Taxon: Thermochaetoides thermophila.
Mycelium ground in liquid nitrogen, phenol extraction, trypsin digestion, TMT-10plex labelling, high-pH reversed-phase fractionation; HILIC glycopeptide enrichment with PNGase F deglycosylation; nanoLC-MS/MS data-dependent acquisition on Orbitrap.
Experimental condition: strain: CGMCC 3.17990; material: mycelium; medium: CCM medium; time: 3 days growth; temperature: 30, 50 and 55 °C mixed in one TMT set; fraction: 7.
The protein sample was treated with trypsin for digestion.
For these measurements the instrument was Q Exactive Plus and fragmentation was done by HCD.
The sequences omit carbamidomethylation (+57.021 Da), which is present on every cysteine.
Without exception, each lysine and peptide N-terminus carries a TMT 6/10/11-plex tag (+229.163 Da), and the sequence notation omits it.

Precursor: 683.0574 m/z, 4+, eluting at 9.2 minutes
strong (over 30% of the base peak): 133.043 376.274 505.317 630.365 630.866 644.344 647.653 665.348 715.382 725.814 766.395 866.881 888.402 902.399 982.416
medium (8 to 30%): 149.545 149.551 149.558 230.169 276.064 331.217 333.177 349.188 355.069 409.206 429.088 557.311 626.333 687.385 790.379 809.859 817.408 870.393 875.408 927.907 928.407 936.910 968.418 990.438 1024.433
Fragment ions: 133.043 imm C(cam) | 230.169 cleaved tag | 276.064 internal CD | 331.217 b1 | 333.177 y3^2 | 376.274 y1 | 505.317 y2 | 557.311 b3 | 626.333 b4-18 | 644.344 b4 | 665.348 y3 | 687.385 a5 | 715.382 b5 | 725.814 b11^2 | 766.395 y4 | 790.379 y12^2 | 809.859 b13^2 | 866.881 b14^2 | 870.393 y13^2 | 875.408 b6 | 902.399 b15^2 | 927.907 y14^2 | 928.407 y14^2 13C | 982.416 b16^2 | 990.438 b7 | 1024.433 b17-17^2
First choice: TPESACDCGSRPANACTCEK (99%)
Modifications: only the fixed ones
Calculated mass: 2728.2079 Da
Matched intensity: 70%
Protein match: DUF7871 domain-containing protein (CTHT_0044590, G0S953)
Measured neutral mass: 2728.200 Da
Order taken from the database: P2-E3, G9-R11, P12-A13